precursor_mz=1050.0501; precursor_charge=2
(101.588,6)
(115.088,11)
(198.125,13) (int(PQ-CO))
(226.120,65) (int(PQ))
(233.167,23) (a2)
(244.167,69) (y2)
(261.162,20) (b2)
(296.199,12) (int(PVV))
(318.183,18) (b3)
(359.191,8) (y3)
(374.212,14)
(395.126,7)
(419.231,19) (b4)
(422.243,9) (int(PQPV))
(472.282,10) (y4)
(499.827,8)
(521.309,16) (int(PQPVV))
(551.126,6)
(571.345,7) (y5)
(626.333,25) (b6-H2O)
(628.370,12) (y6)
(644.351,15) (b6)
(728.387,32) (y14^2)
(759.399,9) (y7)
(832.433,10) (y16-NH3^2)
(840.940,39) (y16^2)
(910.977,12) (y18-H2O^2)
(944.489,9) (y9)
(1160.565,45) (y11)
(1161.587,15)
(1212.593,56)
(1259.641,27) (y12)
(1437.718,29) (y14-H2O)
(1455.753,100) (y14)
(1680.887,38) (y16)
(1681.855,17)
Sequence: IFGTPQPVVSEANMGVLDPK (firm, 99%)
PTMs: none
Formula: C94H151N23O29S
Calculated mass: 2098.0769 Da
Error: +4.2 ppm
Bond coverage: 13 of 19
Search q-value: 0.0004
Protein: Carbon monoxide dehydrogenase (SAMN02745219_00981, A0A1M6DNC7)
Protein positions: 256-275
Peptide ends: one end was not made by the enzyme
Stretches of unproven order: I1-F2, P5-Q6, P7-V8, S10-E11, A12-N13, P19-K20

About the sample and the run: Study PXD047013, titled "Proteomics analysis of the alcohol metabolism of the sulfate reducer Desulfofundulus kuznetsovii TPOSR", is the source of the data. Organism(s): Desulfofundulus sp. TPOSR. Experimental condition: strain: TPOSR (DSM 110707); genome: GCF_011393055.1; material: cells; treatment: methanol (20 mM) as electron donor; time: mid-exponential phase. Peptides were generated by digestion with trypsin. The mass spectrometer used was Orbitrap Exploris 480, with HCD as the fragmentation method.